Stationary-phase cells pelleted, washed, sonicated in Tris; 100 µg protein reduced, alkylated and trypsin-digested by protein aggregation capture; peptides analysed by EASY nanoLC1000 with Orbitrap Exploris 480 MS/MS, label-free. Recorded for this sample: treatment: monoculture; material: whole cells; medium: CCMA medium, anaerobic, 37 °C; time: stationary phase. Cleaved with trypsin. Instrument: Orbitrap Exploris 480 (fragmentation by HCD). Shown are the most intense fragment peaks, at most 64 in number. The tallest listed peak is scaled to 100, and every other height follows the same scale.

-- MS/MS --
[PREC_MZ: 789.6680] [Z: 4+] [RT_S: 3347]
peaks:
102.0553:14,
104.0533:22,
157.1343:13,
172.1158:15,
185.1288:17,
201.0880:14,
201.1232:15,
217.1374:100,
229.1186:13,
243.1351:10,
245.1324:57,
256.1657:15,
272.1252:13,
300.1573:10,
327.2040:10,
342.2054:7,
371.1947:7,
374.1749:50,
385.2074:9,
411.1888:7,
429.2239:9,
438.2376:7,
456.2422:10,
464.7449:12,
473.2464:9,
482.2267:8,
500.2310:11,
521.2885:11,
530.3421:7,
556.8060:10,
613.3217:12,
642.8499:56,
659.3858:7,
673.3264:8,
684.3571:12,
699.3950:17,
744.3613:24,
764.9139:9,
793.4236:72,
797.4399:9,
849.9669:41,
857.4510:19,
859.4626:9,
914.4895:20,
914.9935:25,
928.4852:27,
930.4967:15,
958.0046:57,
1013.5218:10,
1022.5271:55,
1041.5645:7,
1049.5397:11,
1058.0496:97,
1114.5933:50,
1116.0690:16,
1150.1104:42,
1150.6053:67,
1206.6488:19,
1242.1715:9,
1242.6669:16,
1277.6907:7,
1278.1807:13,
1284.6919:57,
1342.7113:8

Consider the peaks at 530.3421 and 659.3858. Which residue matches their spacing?
The separation is 129.0437, consistent with glutamate (E) at residue mass 129.0426.

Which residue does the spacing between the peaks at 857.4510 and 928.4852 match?
Gap of 71.0342 observed, consistent with residue mass 71.0371 for alanine (A).

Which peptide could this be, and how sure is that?
MLEVEAALALAESELGMIPKEAAEEINRK
Posterior probability: 99%

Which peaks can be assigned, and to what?
530.3421 → y4+
659.3858 → y5+
859.4626 → y7+
930.4967 → y8+
1284.6919 → y11+
642.8499 → y11++
699.3950 → y12++
764.9139 → y13++
793.4236 → y14++
849.9669 → y15++
914.4895 → y16++
958.0046 → y17++
1022.5271 → y18++
1058.0496 → y19++
1114.5933 → y20++
1150.1104 → y21++
1206.6488 → y22++
1242.1715 → y23++
1277.6907 → y24++
245.1324 → b2+
374.1749 → b3+
473.2464 → b4+
673.3264 → b6+
744.3613 → b7+
857.4510 → b8+
928.4852 → b9+
1041.5645 → b10+
1013.5218 → y18-H2O++
1049.5397 → y19-NH3++
217.1374 → a2+
157.1343 → int AL-CO
185.1288 → int AL
201.0880 → int EA
201.1232 → int EV-CO
229.1186 → int EV
243.1351 → int LE
256.1657 → int AAL
272.1252 → int EAA
300.1573 → int VEA
327.2040 → int AALA
342.2054 → int LEV
371.1947 → int VEAA
385.2074 → int EAAL
102.0553 → Imm-E
104.0533 → Imm-M
914.9935 → y16++ isotope
1150.6053 → y21++ isotope
1242.6669 → y23++ isotope